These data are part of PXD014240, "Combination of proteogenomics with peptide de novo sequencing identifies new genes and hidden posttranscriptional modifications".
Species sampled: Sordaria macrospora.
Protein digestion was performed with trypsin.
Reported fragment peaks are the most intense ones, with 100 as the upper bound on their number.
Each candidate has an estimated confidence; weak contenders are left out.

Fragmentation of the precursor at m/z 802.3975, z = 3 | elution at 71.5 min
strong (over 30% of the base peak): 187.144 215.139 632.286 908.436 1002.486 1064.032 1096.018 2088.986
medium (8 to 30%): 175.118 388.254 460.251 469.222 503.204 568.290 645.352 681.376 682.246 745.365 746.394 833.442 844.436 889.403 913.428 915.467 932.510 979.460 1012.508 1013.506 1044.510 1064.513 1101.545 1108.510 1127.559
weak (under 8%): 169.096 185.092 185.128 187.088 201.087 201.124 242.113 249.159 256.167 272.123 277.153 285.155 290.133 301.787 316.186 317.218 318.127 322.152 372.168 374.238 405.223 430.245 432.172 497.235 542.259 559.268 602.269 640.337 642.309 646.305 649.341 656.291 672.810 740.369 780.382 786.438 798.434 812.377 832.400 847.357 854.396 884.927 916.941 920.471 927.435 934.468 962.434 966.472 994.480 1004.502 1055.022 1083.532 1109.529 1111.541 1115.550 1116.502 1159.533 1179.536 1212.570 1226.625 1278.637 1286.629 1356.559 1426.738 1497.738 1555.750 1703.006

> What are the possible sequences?
TLTGTVGRPEDVAEAYLYFM(+15.99)R, 99%

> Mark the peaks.
a2 187.14 | y19-CH4SO++ 1064.03 | y19++ 1096.02 | y4 632.29 | b2 215.14 | y6 908.44 | y6-CH4SO 844.44 | y5 745.37 | y7 979.46 | y4-CH4SO 568.29 | y7-CH4SO 915.47 | b11 1127.56 | y3 469.22 | y1 175.12 | y8-CH4SO 1044.51 | y8 1108.51 | b15 1497.74 | b8 786.44 | y15++ 916.94 | y9 1179.54 | y9-CH4SO 1115.55 | y3-CH4SO 405.22 | y16-CH4SO++ 934.47 | y10 1278.64 | b14 1426.74 | b12 1226.63 | y16++ 966.47 | b13-H2O++ 640.34 | b15-H2O++ 740.37 | y2 322.15 | y7-NH3 962.43 | b13++ 649.34 | b3 316.19
Probable co-eluting peptide: DGVNGVAWTEEDTVVSTGVDGAVK [z=3] - b3 272.12 | y3 317.22 | y4 374.24 | b6 542.26 | y7 645.35